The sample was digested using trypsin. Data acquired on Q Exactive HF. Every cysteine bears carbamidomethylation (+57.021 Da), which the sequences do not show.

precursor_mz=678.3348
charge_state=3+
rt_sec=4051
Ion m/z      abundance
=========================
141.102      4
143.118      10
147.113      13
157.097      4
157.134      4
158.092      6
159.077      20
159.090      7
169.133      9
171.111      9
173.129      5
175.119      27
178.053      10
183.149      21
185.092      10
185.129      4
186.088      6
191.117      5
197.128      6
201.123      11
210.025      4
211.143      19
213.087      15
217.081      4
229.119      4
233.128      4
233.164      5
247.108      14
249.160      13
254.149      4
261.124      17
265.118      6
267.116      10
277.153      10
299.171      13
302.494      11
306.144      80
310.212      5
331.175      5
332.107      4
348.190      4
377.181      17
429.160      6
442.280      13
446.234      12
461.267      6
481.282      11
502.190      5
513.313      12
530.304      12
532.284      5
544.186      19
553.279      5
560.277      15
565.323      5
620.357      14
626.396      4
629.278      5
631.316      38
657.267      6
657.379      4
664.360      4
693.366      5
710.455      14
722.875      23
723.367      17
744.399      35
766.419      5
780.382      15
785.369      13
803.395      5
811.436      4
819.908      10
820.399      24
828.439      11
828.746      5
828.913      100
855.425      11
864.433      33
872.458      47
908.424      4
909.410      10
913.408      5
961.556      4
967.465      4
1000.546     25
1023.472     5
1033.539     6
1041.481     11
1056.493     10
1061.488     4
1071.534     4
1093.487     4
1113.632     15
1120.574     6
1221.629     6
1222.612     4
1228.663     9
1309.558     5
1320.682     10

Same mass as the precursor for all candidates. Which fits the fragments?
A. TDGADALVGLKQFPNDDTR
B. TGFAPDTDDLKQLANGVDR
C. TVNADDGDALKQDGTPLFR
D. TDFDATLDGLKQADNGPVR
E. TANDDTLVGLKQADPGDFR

B. How many b and y ions does each candidate match? 2 for A, 16 for B, 2 for C, 2 for D and 1 for E.

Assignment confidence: 0.99
Labelled peaks: 157.10 (internal GV); 157.13 (internal LA-CO); 158.09 (y1-NH3); 159.08 (b2); 175.12 (y1); 185.09 (internal PD-CO); 185.13 (internal LA); 186.09 (internal AN); 201.12 (internal DL-CO); 213.09 (internal PD); 217.08 (internal DT); 229.12 (internal DL); 299.17 (internal LAN); 306.14 (b3); 332.11 (internal DTD); 377.18 (b4); 429.16 (internal PDTD); 446.23 (y4); 544.19 (internal PDTDD); 560.28 (y5); 631.32 (y6); 657.27 (internal PDTDDL); 722.88 (y13(2+)); 744.40 (y7); 780.38 (y14(2+)); 785.37 (b15-H2O(2+)); 819.91 (y15-H2O(2+)); 820.40 (y15-NH3(2+)); 828.91 (y15(2+)); 855.43 (y8-NH3); 864.43 (y16(2+)); 872.46 (y8); 1000.55 (y9); 1113.63 (y10); 1228.66 (y11)